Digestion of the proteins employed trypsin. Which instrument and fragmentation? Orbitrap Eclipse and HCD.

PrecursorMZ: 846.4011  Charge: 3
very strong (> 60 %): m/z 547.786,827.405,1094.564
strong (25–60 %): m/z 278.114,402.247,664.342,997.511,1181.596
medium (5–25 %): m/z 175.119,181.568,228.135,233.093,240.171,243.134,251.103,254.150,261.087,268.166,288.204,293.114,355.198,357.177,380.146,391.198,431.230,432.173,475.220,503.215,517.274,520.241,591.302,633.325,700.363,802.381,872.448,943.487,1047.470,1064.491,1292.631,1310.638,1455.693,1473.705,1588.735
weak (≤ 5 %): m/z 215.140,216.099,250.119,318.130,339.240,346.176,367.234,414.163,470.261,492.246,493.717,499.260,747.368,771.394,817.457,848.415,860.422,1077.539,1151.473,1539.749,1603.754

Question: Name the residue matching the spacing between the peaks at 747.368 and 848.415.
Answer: Here the gap is 101.047, a match for threonine (T) with its residue mass of 101.048.

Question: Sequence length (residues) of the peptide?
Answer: Residue count: 20.

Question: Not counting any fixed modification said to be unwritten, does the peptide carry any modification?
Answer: Yes. Modification list: acetylation on K14.

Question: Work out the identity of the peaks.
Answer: 175.12 (y1 +R) | 288.20 (y2 +I) | 402.25 (y3 +N) | 517.27 (y4 +D) | 664.34 (y5 +F) | 827.41 (y6 +Y) | 997.51 (y7 +K(+42.01)) | 499.26 (y7++) | 1094.56 (y8 +P) | 547.79 (y8++) | 1181.60 (y9 +S) | 591.30 (y9++) | 1310.64 (y10 +E) | 1473.71 (y11 +Y) | 1588.74 (y12 +D) | 278.11 (b2 +YN) | 391.20 (b3 +L) | 520.24 (b4 +E) | 633.33 (b5 +L) | 747.37 (b6 +N) | 848.42 (b7 +T) | 1064.49 (b9 +TD) | 1077.54 (y8-NH3) | 1292.63 (y10-H2O) | 1455.69 (y11-H2O) | 261.09 (b2-NH3) | 503.22 (b4-NH3) | 1047.47 (b9-NH3) | 250.12 (a2) | 492.25 (a4) | 215.14 (int. LE-CO) | 216.10 (int. NT) | 228.14 (int. NL) | 240.17 (int. PK(+42.01)-CO) | 243.13 (int. LE) | 268.17 (int. PK(+42.01)) | 293.11 (int. YE) | 318.13 (int. TTD) | 355.20 (int. SPK(+42.01)) | 357.18 (int. NLE) | 380.15 (int. TDY) | 431.23 (int. PK(+42.01)Y) | 432.17 (int. NTTD) | 470.26 (int. NLEL)

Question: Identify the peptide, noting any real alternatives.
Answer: YNLELNTTDYESPK(+42.01)YFDNIR (0.99)

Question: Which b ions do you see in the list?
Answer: b2, b3, b4, b5, b6, b7 and b9.

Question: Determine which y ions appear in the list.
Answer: y1, y2, y3, y4, y5, y6, y7, y8, y9, y10, y11 and y12.